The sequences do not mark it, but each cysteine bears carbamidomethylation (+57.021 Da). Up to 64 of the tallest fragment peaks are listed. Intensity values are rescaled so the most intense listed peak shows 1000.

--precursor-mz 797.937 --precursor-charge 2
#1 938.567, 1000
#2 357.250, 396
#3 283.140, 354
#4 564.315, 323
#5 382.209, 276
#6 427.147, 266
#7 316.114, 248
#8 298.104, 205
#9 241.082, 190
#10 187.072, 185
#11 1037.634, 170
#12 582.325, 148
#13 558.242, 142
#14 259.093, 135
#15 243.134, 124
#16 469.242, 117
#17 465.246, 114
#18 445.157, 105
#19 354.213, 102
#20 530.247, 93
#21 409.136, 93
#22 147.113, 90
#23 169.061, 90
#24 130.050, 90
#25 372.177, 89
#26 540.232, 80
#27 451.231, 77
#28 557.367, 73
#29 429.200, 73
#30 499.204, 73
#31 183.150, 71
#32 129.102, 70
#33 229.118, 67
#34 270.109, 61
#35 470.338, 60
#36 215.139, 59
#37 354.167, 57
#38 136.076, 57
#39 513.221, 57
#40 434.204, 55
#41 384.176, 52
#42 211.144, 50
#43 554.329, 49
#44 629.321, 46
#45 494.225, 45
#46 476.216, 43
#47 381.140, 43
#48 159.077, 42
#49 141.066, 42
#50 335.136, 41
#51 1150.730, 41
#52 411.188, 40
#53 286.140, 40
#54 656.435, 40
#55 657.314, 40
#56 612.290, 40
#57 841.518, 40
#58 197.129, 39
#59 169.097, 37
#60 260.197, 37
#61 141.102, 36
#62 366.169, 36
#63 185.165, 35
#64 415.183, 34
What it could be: {"EGEELVPGQVSIPLK": 0.99}
Chemical formula: C71H119N17O24 | Monoisotopic mass: 1593.8614 Da | Intensity explained: 74% | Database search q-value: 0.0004 | Order not fixed by the main ion series: E1-G2, G8-Q9
Assigned peaks:
147.11 y1
260.20 y2
357.25 y3
470.34 y4
557.37 y5
656.44 y6
841.52 y8
938.57 y9
1037.63 y10
1150.73 y11
187.07 b2
316.11 b3
445.16 b4
558.24 b5
657.31 b6
129.10 y1-H2O
169.06 b2-H2O
298.10 b3-H2O
427.15 b4-H2O
540.23 b5-H2O
159.08 a2
530.25 a5
183.15 internal-IP-CO
197.13 internal-VP
211.14 internal-IP
215.14 internal-EL-CO
241.08 internal-EE-H2O
243.13 internal-EL
259.09 internal-EE
283.14 internal-PGQ
354.17 internal-EEL-H2O
372.18 internal-EEL
382.21 internal-VPGQ
429.20 internal-GEEL
469.24 internal-PGQVS
582.33 internal-PGQVSI

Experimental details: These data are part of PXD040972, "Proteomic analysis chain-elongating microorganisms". Peptides were produced with trypsin as the protease. Run on Q Exactive, fragmented with HCD.